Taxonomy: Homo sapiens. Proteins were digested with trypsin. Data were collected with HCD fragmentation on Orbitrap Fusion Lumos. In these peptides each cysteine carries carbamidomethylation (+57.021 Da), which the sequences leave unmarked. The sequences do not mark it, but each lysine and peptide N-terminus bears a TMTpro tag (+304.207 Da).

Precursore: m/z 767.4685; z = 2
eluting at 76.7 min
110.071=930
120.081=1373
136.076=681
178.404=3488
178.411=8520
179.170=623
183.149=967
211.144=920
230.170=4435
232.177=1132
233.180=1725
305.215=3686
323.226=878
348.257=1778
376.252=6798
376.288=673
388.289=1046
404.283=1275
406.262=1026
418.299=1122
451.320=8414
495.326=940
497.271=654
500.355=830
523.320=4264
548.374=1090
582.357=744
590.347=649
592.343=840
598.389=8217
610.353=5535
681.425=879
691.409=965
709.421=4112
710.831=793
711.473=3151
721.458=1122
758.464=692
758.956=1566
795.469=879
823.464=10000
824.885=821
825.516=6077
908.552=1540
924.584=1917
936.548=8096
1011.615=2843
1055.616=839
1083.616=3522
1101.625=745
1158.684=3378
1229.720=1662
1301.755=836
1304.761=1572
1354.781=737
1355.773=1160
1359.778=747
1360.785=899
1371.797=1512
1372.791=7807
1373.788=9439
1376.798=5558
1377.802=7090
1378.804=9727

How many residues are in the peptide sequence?
Residue count: 8.

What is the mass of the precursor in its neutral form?
Evaluating 2 × (m/z − 1.00728) gives 1532.922 Da.

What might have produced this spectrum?
AFSVNIFK
Confidence: very high

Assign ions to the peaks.
* 120.081 = Imm-F
* 305.215 = whole tag
* 348.257 = a1+
* 376.252 = b1+
* 451.320 = y1+
* 495.326 = a2+
* 523.320 = b2+
* 582.357 = a3+
* 592.343 = b3-H2O+
* 598.389 = y2+
* 610.353 = b3+
* 681.425 = a4+
* 691.409 = b4-H2O+
* 709.421 = b4+
* 711.473 = y3+
* 758.464 = parent-H2O++
* 758.956 = parent-NH3++
* 795.469 = a5+
* 823.464 = b5+
* 825.516 = y4+
* 908.552 = a6+
* 924.584 = y5+
* 936.548 = b6+
* 1011.615 = y6+
* 1055.616 = a7+
* 1083.616 = b7+
* 1158.684 = y7+

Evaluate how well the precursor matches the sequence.
Error in ppm: +0.8 (calculated m/z 767.4679).

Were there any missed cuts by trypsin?
Zero missed sites.